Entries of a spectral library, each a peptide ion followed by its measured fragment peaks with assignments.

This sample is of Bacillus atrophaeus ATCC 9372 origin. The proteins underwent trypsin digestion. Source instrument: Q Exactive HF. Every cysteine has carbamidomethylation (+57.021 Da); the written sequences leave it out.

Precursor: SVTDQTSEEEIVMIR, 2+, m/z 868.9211
129.10:87
147.11:26
159.11:68 a(2)
175.12:58 y(1)
187.11:28 b(2)
190.23:26
215.14:31
238.42:27
243.11:68
280.10:29
291.56:26
314.15:50
324.49:28
419.24:51 y(3)
518.31:46 y(4)
781.36:51
782.35:36
847.42:35
852.39:53
889.48:49 y(7)
1018.52:46 y(8)
1105.55:77 y(9)
1109.51:57
1180.55:46
1206.60:100 y(10)
1293.64:38
Estimated confidence: 0.99

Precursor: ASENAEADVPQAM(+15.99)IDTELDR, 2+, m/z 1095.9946
175.12:7 y(1)
186.09:3 internal-NA
244.09:3 internal-EN
270.11:3 b(3)-18
315.13:4 internal-ENA
384.15:3 b(4)-18
402.16:5 b(4)
403.23:5 y(3)
428.18:2
455.19:2 b(5)-18
456.17:4 b(5)-17
473.20:7 b(5)
532.27:3 y(4)
555.26:7
567.20:4
584.23:6 b(6)-18
585.22:7 b(6)-17
602.24:6 b(6)
633.32:12 y(5)
652.81:4 y(11)^2
653.31:4 y(11)^2 M+1
656.26:4
670.28:7
673.28:5 b(7)
748.34:8 y(6)
753.26:3
769.36:3
770.30:4 b(8)-18
771.28:5 b(8)-17
788.30:14 b(8)
798.33:2
816.33:3
852.33:3
861.43:4 y(7)
869.36:5 b(9)-18
870.36:7 b(9)-17
882.45:6
887.37:9 b(9)
944.48:3
995.53:6
1008.46:5 y(8)
1015.49:3
1079.50:6 y(9)
1130.49:3
1151.61:5
1207.54:3 y(10)
1240.61:56 y(11)-64
1265.65:5
1287.59:3 y(11)-17
1304.61:100 y(11)
1339.68:4 y(12)-64
1340.67:4
1364.71:6
1403.69:10 y(12)
1454.69:5
1518.71:14 y(13)
1520.68:4
1525.73:5 y(14)-64
1589.75:10 y(14)
1591.73:4
1607.80:4
1654.79:3 y(15)-64
1678.81:4
1718.77:5 y(15)
Estimated confidence: 0.99